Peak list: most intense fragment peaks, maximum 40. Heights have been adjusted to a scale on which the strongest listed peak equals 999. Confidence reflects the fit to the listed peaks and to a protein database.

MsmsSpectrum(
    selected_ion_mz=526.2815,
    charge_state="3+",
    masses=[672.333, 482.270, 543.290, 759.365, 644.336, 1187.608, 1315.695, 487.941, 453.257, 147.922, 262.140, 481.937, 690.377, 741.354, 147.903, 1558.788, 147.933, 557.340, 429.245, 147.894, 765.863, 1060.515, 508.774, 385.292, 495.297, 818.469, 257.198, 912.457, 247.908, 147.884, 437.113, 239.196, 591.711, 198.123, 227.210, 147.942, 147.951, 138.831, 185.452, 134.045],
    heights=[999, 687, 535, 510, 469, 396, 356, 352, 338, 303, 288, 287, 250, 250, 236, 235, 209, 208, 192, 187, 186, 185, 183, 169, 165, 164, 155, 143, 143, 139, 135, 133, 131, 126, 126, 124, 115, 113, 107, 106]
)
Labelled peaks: 134.045 [y1 +D], 262.140 [y2 +K], 690.377 [y6], 818.469 [y7 +K], 453.257 [y8++ +S], 543.290 [b5], 672.333 [b6 +E], 759.365 [b7 +S], 1187.608 [b11], 1315.695 [b12 +K], 508.774 [y9-H2O++], 741.354 [b7-H2O], 644.336 [a6], 257.198 [internal KK], 385.292 [internal KKK], 429.245 [internal KGDK]
Assignment: LRDSAESKGDKKKD
Assignment confidence: 0.99
Elemental formula: C64H113N21O25; Calculated monoisotopic mass: 1575.8216 Da; Error: +0.6 ppm; Explained intensity: 53%; Backbone bonds with an ion: 7 of 13; Protein's organism: Caenorhabditis elegans; Observed mass: 1575.823 Da

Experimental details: organism=Caenorhabditis elegans. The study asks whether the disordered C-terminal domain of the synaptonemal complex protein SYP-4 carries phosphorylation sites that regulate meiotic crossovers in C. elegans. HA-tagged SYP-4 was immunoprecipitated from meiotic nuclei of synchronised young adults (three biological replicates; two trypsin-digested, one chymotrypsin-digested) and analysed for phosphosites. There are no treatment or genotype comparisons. The sample: strain: syp-4::ha(ie29); gfp::cosa-1(meIs8); genotype: HA-tagged SYP-4, GFP-tagged COSA-1; material: meiotic nuclei from germline; time: young adult (48 hours after L1); medium: peptone-enriched nematode growth medium with E. coli OP50; treatment: bait: anti-HA antibody (SYP-4::HA); extract: anti-HA immunoprecipitation, in-gel digestion. Proteins were digested with chymotrypsin.